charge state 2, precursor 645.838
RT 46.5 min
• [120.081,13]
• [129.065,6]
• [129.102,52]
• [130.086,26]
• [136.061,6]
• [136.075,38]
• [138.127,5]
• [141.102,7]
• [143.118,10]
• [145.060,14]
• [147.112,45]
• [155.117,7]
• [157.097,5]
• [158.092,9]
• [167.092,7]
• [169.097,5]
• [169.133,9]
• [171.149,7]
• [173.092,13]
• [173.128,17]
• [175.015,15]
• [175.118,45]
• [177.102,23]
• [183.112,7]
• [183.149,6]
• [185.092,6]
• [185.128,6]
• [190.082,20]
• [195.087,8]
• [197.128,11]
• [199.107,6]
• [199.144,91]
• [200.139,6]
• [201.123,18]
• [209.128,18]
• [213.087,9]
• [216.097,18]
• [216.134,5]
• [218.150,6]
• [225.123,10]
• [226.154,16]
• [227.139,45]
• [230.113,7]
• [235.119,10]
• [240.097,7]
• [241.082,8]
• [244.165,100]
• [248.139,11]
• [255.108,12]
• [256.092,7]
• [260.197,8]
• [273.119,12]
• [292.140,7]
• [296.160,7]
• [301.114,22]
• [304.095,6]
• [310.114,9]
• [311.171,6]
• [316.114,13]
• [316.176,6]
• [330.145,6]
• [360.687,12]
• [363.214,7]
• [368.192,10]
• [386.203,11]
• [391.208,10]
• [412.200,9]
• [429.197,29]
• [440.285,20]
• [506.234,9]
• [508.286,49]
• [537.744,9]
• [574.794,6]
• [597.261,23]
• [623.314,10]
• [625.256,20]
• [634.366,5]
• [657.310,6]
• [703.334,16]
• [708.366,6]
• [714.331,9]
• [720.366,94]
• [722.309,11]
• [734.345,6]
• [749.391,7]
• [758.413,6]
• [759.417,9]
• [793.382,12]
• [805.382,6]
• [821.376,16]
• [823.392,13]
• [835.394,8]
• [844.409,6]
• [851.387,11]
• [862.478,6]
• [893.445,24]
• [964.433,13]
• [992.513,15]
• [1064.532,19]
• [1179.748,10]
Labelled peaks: y1 +K at 147.112; y2 +P at 244.165; y4 +PV at 440.285; y6 +GH at 634.366; y7 +D at 749.391; y8 +L at 862.478; y10 +SD at 1064.532; b2 +[Delta:H(2)C(2)]-IS at 227.139; b4 +SD at 429.197; b6 +LD at 657.310; b7 +G at 714.331; b8 +H at 851.387; y1-H2O at 129.102; y1-NH3 at 130.086; y2-H2O at 226.154; b2-H2O at 209.128; b3-H2O at 296.160; a2 at 199.144; a8 at 823.392; internal GHP at 292.140; internal DGH at 310.114; internal GHPV at 391.208
Candidate: [Delta:H(2)C(2)]-ISSDLDGHPVPK (confidence 0.85) or another sequence or form (confidence 0.15)
Mods: an acetaldehyde adduct on the N-terminus
Calculated monoisotopic mass: 1289.6616 Da
Intensity explained: 36%
Bond coverage: 8 of 11
Precursor neutral mass: 1289.661 Da

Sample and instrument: Taxonomy: Homo sapiens. Sample details: strain: OCI-AML5; material: cells. Peptides were produced with trypsin as the protease. MS2 spectra: HCD, acquired on Q Exactive HF.